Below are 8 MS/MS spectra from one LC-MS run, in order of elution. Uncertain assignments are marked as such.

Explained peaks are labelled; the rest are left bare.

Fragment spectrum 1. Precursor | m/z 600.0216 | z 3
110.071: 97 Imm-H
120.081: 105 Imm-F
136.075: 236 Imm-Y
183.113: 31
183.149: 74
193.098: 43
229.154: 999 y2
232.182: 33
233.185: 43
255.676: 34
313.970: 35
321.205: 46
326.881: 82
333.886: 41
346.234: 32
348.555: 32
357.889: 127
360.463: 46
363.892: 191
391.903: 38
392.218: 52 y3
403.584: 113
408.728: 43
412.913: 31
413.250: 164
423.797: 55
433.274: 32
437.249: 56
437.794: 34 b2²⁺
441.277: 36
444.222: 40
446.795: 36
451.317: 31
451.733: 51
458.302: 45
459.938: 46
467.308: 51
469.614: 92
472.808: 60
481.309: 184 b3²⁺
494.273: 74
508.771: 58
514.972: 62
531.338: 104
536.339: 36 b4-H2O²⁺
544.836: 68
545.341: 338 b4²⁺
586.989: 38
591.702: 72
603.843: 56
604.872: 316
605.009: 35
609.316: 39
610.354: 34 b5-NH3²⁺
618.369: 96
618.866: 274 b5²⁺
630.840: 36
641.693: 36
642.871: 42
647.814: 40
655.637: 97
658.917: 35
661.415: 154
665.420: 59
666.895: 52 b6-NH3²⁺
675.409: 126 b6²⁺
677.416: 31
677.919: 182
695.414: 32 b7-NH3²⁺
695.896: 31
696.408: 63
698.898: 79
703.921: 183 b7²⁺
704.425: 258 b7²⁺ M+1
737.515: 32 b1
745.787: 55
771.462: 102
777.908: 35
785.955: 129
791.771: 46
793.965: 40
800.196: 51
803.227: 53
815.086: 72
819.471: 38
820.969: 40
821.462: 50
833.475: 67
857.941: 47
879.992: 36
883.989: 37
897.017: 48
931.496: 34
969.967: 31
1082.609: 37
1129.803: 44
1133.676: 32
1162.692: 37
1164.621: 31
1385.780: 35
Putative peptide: (tmtpro)-K(tmtpro)HSQFIGYPI (fair) or (tmtpro)-K(tmtpro)HSQFLGYPI (speculative)

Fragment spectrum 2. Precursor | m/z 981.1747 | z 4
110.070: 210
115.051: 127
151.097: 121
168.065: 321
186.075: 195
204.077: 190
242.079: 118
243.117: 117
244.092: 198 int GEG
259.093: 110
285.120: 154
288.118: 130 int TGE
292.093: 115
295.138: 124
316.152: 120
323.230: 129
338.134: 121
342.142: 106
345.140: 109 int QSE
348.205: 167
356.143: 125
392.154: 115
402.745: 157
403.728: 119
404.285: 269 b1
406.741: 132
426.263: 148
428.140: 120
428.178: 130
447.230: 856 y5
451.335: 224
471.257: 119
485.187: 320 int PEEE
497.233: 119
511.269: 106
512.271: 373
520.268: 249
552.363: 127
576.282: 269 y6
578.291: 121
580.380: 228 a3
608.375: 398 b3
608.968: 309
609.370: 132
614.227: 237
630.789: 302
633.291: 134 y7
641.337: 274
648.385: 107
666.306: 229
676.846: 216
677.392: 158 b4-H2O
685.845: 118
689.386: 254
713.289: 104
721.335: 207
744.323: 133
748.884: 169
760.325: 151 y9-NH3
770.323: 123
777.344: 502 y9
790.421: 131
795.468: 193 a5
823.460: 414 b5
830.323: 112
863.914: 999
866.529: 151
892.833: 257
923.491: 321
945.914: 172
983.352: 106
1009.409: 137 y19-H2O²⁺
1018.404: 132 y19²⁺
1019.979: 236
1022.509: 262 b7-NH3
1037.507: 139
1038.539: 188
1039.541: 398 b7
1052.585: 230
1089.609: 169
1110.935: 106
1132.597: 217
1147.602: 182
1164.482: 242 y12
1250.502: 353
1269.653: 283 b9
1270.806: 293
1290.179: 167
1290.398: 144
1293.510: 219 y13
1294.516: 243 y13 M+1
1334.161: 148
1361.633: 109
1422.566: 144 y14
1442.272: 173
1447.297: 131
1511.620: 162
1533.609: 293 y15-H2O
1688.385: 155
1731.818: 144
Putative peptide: (tmtpro)-VGFSQSEMVTGEGSPSPEEEEEEEEEGSGEGASGR picked at isotope +2 (good)
Calculated mass: 3918.6670 Da | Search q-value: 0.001 | Taxon: Homo sapiens

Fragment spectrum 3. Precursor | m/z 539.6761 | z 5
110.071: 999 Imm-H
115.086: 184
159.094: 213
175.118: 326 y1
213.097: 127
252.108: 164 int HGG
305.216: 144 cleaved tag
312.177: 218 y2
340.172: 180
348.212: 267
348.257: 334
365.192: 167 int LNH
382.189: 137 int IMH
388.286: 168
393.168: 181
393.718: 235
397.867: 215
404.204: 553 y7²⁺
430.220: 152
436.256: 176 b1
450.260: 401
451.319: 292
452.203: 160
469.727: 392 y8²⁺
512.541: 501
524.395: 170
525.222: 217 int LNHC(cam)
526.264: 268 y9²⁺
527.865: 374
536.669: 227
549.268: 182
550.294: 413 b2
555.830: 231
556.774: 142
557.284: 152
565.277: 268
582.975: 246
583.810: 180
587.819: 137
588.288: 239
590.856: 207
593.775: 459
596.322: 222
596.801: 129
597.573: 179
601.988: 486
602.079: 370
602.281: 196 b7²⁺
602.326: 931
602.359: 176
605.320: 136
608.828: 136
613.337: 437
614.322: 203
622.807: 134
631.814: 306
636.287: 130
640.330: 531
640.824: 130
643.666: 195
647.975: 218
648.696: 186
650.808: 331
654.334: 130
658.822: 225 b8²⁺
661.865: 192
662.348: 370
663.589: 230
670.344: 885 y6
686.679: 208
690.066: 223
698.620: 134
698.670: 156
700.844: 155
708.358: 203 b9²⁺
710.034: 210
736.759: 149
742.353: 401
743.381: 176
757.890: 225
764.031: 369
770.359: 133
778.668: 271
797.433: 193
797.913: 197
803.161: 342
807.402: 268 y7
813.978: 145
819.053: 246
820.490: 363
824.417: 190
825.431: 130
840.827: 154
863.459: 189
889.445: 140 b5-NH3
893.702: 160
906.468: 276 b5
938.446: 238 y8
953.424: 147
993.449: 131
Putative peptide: (tmtpro)-MNELNHC(cam)IVARIMHGGMIHR picked at isotope +1 (tentative) or (tmtpro)-MNELN(deam)HC(cam)IVARIMHGGMIHR (tentative)
Taxon: Homo sapiens

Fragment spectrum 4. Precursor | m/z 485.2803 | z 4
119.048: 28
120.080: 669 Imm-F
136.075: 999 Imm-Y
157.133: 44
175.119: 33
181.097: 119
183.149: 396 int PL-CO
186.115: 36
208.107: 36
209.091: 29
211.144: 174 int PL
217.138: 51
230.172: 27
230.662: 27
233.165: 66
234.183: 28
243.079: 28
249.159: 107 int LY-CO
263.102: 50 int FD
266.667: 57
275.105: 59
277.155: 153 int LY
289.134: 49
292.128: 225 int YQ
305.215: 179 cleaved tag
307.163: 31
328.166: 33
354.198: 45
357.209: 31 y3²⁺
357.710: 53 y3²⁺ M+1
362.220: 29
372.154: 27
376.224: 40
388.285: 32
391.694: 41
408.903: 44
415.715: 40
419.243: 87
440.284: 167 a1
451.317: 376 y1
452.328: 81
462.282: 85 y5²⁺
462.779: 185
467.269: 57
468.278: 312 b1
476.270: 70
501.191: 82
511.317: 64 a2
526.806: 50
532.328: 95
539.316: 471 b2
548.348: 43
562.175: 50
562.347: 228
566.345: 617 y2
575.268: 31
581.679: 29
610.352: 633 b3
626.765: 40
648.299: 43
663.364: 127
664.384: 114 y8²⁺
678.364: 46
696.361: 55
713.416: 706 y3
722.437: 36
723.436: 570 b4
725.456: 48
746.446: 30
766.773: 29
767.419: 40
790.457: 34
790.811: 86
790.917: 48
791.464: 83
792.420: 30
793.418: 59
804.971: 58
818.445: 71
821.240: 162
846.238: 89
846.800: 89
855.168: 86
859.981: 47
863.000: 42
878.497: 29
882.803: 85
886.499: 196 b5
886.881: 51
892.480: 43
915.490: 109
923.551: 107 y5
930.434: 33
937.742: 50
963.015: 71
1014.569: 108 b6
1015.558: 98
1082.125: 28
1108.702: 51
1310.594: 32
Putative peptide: (tmtpro)-YAALYQPLFDK(tmtpro) picked at isotope +1 (firm)
Calculated mass: 1936.0955 Da | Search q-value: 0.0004 | Taxon: Homo sapiens

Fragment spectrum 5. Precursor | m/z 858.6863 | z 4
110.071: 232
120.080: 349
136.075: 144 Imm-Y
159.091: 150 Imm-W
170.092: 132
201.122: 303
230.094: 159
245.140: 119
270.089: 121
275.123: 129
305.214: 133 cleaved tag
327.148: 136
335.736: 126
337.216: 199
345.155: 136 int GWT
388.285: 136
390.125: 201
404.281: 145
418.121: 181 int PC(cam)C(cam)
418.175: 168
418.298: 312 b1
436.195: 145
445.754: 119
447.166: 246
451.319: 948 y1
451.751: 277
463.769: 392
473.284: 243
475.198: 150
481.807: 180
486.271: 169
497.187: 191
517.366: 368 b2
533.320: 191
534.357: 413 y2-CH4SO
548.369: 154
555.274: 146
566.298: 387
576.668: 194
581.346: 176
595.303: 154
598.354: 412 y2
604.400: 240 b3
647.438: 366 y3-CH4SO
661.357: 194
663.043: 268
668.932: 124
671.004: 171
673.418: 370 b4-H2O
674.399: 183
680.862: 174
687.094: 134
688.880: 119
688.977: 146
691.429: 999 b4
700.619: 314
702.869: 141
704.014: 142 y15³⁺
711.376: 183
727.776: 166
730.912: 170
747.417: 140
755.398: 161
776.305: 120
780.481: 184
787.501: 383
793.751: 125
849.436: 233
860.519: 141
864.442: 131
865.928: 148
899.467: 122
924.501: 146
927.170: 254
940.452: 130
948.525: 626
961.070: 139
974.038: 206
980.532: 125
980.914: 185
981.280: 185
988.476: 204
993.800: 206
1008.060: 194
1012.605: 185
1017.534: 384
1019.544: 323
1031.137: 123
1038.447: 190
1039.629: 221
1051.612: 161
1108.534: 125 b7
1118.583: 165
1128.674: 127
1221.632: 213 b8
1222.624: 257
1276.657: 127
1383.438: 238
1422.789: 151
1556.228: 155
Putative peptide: (tmtpro)-LVSSPC(cam)C(cam)IVTSTYGWTAN(deam)MERIM(ox)K(tmtpro) picked at isotope +2 (fair) or (tmtpro)-LVSSPC(cam)C(cam)IVTSTYGWTANMERIM(ox)K(tmtpro) picked at isotope +3 (speculative)
Taxon: Homo sapiens

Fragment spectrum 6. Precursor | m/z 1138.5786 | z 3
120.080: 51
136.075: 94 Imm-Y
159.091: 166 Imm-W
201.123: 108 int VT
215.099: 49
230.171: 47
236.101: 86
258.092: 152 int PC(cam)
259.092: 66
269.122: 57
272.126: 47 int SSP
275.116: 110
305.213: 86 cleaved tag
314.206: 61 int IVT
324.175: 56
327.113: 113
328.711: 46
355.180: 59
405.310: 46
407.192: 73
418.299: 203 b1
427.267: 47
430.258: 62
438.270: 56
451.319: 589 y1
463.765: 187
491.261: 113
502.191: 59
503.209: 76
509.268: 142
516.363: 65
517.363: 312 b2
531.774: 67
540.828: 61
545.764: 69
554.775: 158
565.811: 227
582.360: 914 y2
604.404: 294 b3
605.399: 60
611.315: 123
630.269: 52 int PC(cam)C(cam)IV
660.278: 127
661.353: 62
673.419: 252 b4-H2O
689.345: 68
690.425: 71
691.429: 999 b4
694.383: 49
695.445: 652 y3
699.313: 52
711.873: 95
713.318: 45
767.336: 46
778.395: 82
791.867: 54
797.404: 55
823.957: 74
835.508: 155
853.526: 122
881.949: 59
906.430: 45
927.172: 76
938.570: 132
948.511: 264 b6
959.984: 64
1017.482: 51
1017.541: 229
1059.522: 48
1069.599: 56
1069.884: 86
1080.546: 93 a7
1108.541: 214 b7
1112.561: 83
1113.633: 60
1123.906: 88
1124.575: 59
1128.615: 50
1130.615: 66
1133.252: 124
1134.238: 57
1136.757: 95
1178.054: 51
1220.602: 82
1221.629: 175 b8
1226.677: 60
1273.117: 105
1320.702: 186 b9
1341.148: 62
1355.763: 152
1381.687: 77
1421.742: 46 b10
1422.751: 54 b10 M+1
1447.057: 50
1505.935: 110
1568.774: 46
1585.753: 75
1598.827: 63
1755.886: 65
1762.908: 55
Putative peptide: (tmtpro)-LVSSPC(cam)C(cam)IVTSTYGWTAN(deam)MERIMK(tmtpro) (good) or (tmtpro)-LVSSPC(cam)C(cam)IVTSTYGWTANMERIMK(tmtpro) picked at isotope +1 (speculative)
Calculated mass: 3412.7149 Da | Taxon: Homo sapiens

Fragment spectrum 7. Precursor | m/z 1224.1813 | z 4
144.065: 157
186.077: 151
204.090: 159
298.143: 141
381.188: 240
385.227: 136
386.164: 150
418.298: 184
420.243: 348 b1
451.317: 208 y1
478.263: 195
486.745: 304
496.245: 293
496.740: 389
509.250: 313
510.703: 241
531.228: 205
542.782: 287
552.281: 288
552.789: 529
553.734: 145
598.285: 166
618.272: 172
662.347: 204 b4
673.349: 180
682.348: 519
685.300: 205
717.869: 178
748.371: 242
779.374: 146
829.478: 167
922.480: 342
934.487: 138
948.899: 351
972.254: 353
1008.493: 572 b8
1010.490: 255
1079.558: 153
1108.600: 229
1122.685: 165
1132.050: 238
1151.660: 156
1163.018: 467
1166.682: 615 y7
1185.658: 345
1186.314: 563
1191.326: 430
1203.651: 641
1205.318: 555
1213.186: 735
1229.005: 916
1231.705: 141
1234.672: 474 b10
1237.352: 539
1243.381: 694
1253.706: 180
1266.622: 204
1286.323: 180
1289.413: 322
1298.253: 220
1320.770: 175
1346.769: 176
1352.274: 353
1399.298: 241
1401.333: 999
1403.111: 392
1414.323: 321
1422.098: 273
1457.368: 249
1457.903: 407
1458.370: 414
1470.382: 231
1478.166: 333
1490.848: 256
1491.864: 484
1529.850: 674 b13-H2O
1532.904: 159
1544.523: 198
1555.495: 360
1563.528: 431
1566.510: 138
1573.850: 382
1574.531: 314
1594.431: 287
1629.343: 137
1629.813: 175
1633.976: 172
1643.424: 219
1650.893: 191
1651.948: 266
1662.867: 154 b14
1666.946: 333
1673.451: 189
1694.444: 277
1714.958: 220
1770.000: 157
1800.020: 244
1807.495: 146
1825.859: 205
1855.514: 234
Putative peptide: (tmtpro)-DGNASGTTLLEALDC(cam)ILPPTRPTDK(tmtpro)PLRLPLQDVYK(tmtpro) picked at isotope +3 (tentative) or (tmtpro)-DGNASGTTLLEALDC(cam)ILPPTRPTDK(tmtpro)PLRLPLQ(deam)DVYK(tmtpro) picked at isotope +2 (speculative)

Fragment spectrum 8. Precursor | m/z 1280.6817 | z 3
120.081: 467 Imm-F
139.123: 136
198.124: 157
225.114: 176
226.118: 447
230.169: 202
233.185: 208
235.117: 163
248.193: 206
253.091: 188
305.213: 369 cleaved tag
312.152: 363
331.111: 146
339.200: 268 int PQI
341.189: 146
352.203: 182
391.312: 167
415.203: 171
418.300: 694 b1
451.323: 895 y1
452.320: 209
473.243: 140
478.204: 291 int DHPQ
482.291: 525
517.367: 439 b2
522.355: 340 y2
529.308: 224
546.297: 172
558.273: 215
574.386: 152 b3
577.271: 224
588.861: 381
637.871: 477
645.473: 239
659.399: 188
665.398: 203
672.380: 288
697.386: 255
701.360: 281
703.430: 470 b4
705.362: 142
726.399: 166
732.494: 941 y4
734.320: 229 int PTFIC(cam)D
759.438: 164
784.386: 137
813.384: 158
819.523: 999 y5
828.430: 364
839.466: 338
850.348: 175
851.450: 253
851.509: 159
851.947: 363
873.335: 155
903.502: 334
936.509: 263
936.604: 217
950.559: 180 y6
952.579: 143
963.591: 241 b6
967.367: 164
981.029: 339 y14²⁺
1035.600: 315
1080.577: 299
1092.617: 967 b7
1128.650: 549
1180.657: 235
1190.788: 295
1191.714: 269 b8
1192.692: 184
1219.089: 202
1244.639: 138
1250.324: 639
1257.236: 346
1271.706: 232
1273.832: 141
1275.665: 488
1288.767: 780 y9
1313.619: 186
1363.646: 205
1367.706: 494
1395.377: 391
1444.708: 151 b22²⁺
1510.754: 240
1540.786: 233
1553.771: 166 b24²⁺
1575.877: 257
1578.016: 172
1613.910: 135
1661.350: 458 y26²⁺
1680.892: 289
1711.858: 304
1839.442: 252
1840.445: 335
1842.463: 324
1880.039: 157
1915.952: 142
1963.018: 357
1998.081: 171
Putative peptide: (tmtpro)-LVGEFLEVTC(cam)INPTFIC(cam)DHPQIMSPLAK(tmtpro) picked at isotope +2 (firm)
Calculated mass: 3837.0164 Da | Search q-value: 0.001 | Taxon: Homo sapiens

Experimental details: Species of origin: Homo sapiens. Sample conditions: run type: fraction series; material: spinal cord tissue; extract: high-pH reversed-phase peptide fraction; fraction: 23. Digestion was done with trypsin. Fragmentation: HCD; instrument: Orbitrap Astral.